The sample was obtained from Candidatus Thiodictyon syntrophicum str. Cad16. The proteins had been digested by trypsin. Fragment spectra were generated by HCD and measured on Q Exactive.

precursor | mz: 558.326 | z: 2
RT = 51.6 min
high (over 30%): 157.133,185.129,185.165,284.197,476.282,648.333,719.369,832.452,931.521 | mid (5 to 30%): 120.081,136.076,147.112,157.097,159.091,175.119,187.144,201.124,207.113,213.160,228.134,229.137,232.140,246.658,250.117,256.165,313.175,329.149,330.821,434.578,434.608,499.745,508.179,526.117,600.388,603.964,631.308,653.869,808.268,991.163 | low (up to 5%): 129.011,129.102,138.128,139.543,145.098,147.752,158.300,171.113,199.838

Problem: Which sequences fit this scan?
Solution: ALVLAGDTSLR
Probability: 0.99

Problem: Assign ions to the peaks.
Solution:
a2: 157.133
y1: 175.119
b2: 185.129
internal LV-CO: 185.165
internal SL: 201.124
internal LV: 213.160
b3: 284.197
y4: 476.282
y6-NH3: 631.308
y6: 648.333
y7: 719.369
y8: 832.452
y9: 931.521